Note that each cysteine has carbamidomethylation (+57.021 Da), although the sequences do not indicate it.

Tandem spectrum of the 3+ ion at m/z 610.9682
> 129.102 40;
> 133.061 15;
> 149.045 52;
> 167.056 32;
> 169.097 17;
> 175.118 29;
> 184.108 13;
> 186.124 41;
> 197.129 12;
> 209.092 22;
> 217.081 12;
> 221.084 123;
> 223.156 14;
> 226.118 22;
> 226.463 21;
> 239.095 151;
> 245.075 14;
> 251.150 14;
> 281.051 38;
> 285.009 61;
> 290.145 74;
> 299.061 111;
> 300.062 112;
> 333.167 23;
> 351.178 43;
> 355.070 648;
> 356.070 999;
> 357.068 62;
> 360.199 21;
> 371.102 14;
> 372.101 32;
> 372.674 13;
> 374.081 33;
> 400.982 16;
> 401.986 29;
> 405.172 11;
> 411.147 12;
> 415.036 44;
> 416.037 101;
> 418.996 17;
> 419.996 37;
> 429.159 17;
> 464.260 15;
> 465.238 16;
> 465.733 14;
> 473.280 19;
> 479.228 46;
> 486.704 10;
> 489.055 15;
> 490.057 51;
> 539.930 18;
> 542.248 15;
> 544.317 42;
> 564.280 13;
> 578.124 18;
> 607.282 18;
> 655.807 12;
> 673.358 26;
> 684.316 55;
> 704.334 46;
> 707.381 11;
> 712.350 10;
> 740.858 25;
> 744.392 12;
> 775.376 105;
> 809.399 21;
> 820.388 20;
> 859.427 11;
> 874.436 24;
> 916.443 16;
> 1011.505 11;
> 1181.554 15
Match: NVHIGPSDHVAWLDDR
Confidence: 99%
Modifications: none; Elemental formula: C80H119N25O25; Error: +1.0 ppm; Intensity explained: 16%; Bonds covered: 12 of 15; Observed mass: 1829.883 Da; Order taken from the database: N1-V2, S7-D8, W12-L13
Assigned peaks: {"175.118": "y1+", "186.124": "a2+", "290.145": "y2+", "333.167": "b3-H2O+", "351.178": "b3+", "405.172": "y3+", "464.260": "b4+", "479.228": "b9++", "539.930": "y14+++", "564.280": "b11++", "607.282": "y10++", "655.807": "y11++", "684.316": "y12++", "704.334": "y5+", "740.858": "y13++", "775.376": "y6+", "809.399": "y14++", "820.388": "b8+", "874.436": "y7+", "1011.505": "y8+"}
Likely co-fragmented peptide: DETTIVEGAGDAEAIQGR, charge 3, m/z 611.29; its peaks: b2+ 245.075, y3+ 360.199, y4+ 473.280, y5+ 544.317, y6+ 673.358, y7+ 744.392, y8+ 859.427, y9+ 916.443

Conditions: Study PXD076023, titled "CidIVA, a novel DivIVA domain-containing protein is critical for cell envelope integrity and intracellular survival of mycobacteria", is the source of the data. Sample conditions: organism: Mycobacterium smegmatis; material: cell lysate immunoprecipitate; treatment: anti-FLAG pull-down; time: 12 h growth. Digestion was done with trypsin. MS/MS on orbitrap, fragmentation by HCD.